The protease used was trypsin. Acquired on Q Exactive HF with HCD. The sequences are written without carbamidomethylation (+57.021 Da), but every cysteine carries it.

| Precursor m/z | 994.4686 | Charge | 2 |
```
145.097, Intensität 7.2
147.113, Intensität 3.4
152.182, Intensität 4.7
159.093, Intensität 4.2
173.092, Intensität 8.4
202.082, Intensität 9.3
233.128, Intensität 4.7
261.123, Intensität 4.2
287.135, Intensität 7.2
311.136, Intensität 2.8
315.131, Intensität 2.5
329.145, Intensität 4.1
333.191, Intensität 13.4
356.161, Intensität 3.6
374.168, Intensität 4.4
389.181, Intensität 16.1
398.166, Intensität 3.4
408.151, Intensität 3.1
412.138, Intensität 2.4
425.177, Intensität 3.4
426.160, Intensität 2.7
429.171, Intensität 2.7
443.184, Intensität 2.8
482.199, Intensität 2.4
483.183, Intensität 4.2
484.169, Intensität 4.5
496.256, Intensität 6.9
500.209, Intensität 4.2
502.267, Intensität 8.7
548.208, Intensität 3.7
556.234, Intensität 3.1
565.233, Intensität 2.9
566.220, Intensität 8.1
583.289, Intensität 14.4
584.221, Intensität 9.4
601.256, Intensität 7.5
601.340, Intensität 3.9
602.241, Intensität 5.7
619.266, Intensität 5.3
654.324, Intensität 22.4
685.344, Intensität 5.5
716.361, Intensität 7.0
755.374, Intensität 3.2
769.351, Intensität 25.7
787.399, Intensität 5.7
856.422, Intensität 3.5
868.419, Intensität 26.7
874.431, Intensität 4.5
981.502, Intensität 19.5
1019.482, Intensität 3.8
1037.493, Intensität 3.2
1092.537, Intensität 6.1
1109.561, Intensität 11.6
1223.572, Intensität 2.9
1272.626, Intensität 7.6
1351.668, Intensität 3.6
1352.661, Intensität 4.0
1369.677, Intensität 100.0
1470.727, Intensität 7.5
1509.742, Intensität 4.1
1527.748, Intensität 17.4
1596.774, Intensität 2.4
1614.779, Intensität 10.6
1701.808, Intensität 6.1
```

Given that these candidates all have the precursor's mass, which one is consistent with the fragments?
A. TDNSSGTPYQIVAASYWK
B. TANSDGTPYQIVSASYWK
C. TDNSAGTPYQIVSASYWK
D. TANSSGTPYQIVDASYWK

The answer is D. Matched b and y ions by option: 5 for A, 10 for B, 5 for C and 20 for D.

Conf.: almost certain, 99%
Assigned peaks:
- a2, 145.10
- y1, 147.11
- imm(W), 159.09
- b2, 173.09
- int(NS), 202.08
- int(PY-CO), 233.13
- int(PY), 261.12
- b3, 287.14
- y2, 333.19
- b4, 374.17
- int(PYQ), 389.18
- b5-H2O, 443.18
- y3, 496.26
- b6-H2O, 500.21
- int(PYQI), 502.27
- y4, 583.29
- b7-H2O, 601.26
- b7-NH3, 602.24
- b7, 619.27
- y5, 654.32
- y11²⁺, 685.34
- int(PYQIVD), 716.36
- y13-H2O²⁺, 755.37
- y6, 769.35
- y7, 868.42
- y8, 981.50
- y9-NH3, 1092.54
- y9, 1109.56
- y10, 1272.63
- y11-H2O, 1351.67
- y11-NH3, 1352.66
- y11, 1369.68
- y12, 1470.73
- y13-H2O, 1509.74
- y13, 1527.75
- y14-H2O, 1596.77
- y14, 1614.78
- y15, 1701.81